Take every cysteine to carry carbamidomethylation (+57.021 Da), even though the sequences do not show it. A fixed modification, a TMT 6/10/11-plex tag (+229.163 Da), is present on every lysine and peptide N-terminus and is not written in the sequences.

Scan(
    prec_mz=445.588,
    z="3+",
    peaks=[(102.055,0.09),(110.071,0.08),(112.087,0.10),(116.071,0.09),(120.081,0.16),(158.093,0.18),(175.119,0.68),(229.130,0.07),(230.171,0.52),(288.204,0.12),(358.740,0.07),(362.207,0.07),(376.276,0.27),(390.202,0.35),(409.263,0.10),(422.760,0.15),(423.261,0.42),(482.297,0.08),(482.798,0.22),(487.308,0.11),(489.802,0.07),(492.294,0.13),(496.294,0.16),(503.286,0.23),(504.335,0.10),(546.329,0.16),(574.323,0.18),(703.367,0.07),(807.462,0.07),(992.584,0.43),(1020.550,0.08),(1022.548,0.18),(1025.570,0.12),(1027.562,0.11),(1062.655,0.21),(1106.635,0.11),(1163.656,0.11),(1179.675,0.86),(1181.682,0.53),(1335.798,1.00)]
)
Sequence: CLAEQQK - very high
Modifications: only the fixed ones | Explained intensity: 24% | Bond coverage: 6 of 6 | Organism: Homo sapiens
Fragment assignments:
* 102.055 = E immonium
* 230.171 = tag ion
* 362.207 = a1
* 376.276 = y1
* 390.202 = b1
* 487.308 = y2-NH3
* 503.286 = b2
* 504.335 = y2
* 546.329 = a3
* 574.323 = b3
* 703.367 = b4

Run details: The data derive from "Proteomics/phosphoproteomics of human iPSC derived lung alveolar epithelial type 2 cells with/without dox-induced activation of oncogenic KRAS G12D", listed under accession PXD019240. Sample organism: Homo sapiens. Sample conditions: strain: iPSC line with NKX2-1 GFP and SFTPC tdTomato reporters; material: iPSC-derived alveolar epithelial type 2 cells; genotype: doxycycline-inducible KRAS G12D in AAVS1; extract: whole proteome; tmt mix: doxycycline vs vehicle. Proteins were proteolysed with trypsin. MS/MS acquired on Q Exactive HF-X. Where isotope peaks gave a fragment's charge, it was converted to its singly charged m/z.